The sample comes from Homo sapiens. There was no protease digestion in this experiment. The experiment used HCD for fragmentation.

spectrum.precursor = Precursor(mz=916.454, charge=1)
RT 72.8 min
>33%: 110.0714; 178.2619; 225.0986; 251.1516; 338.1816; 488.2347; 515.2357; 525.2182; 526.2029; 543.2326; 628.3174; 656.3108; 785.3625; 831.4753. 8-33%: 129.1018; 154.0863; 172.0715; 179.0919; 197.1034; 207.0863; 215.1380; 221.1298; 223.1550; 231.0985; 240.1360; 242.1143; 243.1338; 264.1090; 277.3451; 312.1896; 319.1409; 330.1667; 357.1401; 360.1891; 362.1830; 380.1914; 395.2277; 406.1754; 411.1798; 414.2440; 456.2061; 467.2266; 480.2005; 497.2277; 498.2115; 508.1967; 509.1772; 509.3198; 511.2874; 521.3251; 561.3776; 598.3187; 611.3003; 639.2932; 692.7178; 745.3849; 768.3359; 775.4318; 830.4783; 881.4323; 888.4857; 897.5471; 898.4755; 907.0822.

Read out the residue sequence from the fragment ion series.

The neutral mass is 915.447 Da for the 1+ precursor at m/z 916.454.

For the y series, read from the C-terminus and start from water plus a proton (19.018):
y? 511.2874: +492.2696 = a stretch of undetermined residues
y? 598.3187: +87.0313 = S
y? 745.3849: +147.0662 = F
From the last y ion up to MH+: 171.07 = tentatively G + N, order unknown

Series: b; read from: N-terminus; start: a proton (1.007):
b2 172.0715: +171.0642 = tentatively G + N, order unknown
b3 319.1409: +147.0694 = F
b4 406.1754: +87.0345 = S
b5 543.2326: +137.0572 = H
b6 656.3108: +113.0782 = L/I
b7 785.3625: +129.0517 = E
The whole peptide (MH+ - H2O) lies 113.08 above the last b ion, matching L/I

The steps fix <gap 171.0642>FSHLEL, where a mass stands for residues that they leave open. Any L could be I.

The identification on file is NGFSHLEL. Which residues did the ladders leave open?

171.0642 Da is NG, whose residues add up to 171.064.
Whole peptide: calculated 915.445 Da, measured 915.447.

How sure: very high
Peak assignments: 511.2874 -> y(4)+, 598.3187 -> y(5)+, 745.3849 -> y(6)+, 172.0715 -> b(2)+, 319.1409 -> b(3)+, 406.1754 -> b(4)+, 543.2326 -> b(5)+, 656.3108 -> b(6)+, 785.3625 -> b(7)+, 243.1338 -> y(2)-H2O+, 525.2182 -> b(5)-H2O+, 526.2029 -> b(5)-NH3+, 639.2932 -> b(6)-NH3+, 768.3359 -> b(7)-NH3+, 515.2357 -> a(5)+, 628.3174 -> a(6)+, 338.1816 -> int. SHL, 362.1830 -> int. HLE-H2O, 380.1914 -> int. HLE, 467.2266 -> int. SHLE, 110.0714 -> H immonium